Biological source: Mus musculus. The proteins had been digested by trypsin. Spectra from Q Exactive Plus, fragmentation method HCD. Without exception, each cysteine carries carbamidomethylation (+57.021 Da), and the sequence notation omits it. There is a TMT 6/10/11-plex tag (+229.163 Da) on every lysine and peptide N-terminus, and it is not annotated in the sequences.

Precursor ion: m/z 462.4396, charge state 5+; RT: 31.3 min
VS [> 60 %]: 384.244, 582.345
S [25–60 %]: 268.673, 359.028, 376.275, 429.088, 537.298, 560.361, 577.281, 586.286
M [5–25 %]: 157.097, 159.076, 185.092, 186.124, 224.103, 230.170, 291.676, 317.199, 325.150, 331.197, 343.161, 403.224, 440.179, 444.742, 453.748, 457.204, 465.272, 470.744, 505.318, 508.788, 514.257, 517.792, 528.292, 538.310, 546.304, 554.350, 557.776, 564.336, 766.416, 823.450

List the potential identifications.
PGPTPSGTNVGSSGRS[Phospho]PSK
Confidence: 95%

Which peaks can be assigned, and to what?
| m/z | ion |
|---|---|
| 157.097 | int VG |
| 159.076 | int GT |
| 185.092 | int PS |
| 230.170 | intact tag |
| 343.161 | int TPSG |
| 376.275 | y1 |
| 384.244 | b2 |
| 457.204 | int PSGTN |
| 465.272 | y7-H3PO4++ |
| 470.744 | y6++ |
| 508.788 | y8-H3PO4++ |
| 514.257 | y7++ |
| 537.298 | y9-H3PO4++ |
| 554.350 | a4 |
| 557.776 | y8++ |
| 560.361 | y3 |
| 564.336 | b4-H2O |
| 577.281 | y9-H2O++ |
| 582.345 | b4 |
| 586.286 | y9++ |
| 823.450 | b7 |

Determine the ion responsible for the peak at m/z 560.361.
m/z 560.361: y3, the last 3 residues (PSK), charge 1+.

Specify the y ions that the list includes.
y1, y3, y6, y7, y8 and y9.